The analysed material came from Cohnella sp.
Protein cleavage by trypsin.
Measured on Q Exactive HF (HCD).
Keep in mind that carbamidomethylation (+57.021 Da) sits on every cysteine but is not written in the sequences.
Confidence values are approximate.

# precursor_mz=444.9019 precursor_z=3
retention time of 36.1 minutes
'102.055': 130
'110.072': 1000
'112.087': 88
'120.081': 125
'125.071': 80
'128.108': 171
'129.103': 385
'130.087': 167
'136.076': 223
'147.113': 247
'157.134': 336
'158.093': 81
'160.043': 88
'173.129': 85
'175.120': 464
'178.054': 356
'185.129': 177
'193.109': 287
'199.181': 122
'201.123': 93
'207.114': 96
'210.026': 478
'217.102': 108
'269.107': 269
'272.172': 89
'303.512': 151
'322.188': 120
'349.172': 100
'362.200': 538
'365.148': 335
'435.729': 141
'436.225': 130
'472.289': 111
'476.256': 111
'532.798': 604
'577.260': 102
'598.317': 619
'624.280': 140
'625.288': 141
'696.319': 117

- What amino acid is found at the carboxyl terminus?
  The residue is arginine (R).

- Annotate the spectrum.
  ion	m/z
y1	175.120
y6(2+)	362.200
y8(2+)	476.256
y9(2+)	532.798
y10(2+)	598.317
b2	269.107
y1-17	158.093
imm. H	110.072
imm. R-17	112.087
imm. Y	136.076

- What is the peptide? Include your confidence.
  - HMLIDATYGRR (prob. 0.99)

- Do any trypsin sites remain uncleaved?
  The count is 1, after R10.

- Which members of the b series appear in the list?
  b2.